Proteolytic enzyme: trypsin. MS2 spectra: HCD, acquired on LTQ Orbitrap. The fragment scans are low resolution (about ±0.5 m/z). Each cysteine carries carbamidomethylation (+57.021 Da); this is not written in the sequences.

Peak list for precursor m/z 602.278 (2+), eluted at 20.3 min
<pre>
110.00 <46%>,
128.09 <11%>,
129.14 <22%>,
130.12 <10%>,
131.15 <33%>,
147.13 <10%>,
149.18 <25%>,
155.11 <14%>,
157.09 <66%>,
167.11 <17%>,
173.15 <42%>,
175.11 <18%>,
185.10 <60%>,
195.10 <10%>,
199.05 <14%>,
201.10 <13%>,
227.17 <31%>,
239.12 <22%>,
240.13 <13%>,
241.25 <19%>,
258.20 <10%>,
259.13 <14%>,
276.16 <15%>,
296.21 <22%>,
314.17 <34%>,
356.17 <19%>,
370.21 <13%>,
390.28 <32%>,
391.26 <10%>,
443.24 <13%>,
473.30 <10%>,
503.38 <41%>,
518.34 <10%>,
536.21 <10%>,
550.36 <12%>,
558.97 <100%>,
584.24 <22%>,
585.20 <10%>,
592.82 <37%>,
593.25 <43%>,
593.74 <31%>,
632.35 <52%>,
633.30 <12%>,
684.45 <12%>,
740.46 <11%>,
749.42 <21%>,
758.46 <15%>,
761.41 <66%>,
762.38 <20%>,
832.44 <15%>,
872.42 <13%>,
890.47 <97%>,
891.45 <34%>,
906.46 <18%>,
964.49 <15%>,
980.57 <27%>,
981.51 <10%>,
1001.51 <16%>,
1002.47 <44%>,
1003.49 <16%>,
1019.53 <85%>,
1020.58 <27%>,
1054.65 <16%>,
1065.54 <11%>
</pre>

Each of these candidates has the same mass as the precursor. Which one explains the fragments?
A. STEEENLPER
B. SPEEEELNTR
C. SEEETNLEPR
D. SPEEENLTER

B, peptide SPEEEELNTR. b and y ions that find a matching peak: 3 for A, 12 for B, 2 for C and 10 for D.

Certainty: confident, 99%
Identified fragments: y1 = 175.11 | y2 = 276.16 | y3 = 390.28 | y4 = 503.38 | y5 = 632.35 | y6 = 761.41 | y7 = 890.47 | y8 = 1019.53 | y9++ = 558.97 | b2 = 185.10 | b3 = 314.17 | b4 = 443.24 | y2-H2O = 258.20 | y7-H2O = 872.42 | b2-H2O = 167.11 | b3-H2O = 296.21 | a2 = 157.09 | y8-H2O or a9 = 1001.51 | prec-H2O++ = 593.25 | y3 M+1 = 391.26 | y5 M+1 = 633.30 | y6 M+1 = 762.38 | y7 M+1 = 891.45 | y8 M+1 = 1020.58